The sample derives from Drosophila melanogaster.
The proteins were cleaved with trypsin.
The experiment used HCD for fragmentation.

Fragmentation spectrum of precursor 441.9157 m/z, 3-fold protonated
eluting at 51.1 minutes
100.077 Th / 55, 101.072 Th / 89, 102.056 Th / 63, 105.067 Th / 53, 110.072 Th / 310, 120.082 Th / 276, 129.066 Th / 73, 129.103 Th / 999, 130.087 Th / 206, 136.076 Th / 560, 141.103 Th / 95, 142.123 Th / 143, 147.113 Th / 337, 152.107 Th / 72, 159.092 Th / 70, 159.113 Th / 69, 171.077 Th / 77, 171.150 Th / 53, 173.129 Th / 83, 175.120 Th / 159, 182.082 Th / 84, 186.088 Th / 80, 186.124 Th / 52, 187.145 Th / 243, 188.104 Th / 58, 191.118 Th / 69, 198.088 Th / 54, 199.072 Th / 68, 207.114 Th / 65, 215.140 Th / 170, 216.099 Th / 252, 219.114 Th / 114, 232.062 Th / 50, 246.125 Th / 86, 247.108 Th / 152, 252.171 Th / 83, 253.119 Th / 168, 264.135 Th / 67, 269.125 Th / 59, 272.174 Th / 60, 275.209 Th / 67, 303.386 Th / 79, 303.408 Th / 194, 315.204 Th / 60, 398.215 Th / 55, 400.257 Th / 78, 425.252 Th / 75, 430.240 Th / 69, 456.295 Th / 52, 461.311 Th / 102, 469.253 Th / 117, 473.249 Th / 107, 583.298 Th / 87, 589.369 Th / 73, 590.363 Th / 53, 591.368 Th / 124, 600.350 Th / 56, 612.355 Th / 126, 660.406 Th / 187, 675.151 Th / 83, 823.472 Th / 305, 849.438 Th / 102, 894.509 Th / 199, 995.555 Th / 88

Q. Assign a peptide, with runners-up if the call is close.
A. LTNTAYAQSVKK
Estimated confidence: high, 99%
Alternatives: none

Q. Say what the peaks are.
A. 101.072 imm. Q | 129.103 y1-H2O+ | 130.087 y1-NH3+ | 136.076 imm. Y | 147.113 y1+ | 187.145 a2+ | 215.140 b2+ | 275.209 y2+ | 315.204 int. SVK | 461.311 y4+ | 589.369 y5+ | 660.406 y6+ | 823.472 y7+ | 894.509 y8+ | 995.555 y9+